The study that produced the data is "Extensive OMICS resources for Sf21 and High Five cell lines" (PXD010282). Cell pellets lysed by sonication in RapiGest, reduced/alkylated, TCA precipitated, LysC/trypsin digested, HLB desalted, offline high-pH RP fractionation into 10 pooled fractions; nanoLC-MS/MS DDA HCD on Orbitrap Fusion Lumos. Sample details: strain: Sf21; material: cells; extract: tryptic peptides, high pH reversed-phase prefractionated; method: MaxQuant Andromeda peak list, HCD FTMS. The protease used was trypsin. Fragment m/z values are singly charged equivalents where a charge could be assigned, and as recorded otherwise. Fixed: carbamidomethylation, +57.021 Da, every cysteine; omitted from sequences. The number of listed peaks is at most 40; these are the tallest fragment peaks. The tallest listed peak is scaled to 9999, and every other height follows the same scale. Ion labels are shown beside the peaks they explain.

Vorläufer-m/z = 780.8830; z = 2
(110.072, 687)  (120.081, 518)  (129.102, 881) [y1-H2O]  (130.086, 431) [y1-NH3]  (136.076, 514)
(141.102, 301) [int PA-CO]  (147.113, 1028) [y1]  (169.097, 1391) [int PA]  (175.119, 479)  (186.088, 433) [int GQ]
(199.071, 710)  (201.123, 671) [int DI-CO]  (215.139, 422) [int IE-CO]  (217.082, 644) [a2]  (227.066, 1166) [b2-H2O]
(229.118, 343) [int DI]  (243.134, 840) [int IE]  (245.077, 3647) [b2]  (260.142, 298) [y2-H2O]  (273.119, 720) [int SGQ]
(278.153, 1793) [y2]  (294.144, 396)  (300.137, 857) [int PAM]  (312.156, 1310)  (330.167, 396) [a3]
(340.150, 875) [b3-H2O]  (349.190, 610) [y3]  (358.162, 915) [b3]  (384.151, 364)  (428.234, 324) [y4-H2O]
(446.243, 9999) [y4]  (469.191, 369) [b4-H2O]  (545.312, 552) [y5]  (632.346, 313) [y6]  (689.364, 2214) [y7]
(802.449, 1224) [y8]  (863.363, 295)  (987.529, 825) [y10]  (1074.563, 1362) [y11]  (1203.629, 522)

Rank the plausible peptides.
EDIESGQLGSVPAMK (confidence 99%)

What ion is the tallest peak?
m/z: 446.243 | Ion: y4 | Description: the last 4 residues (PAMK), charge 1+

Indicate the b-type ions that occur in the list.
b2 and b3.

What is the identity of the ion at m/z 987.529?
The m/z 987.529 peak is y10, meaning the last 10 residues (GQLGSVPAMK), charge 1+.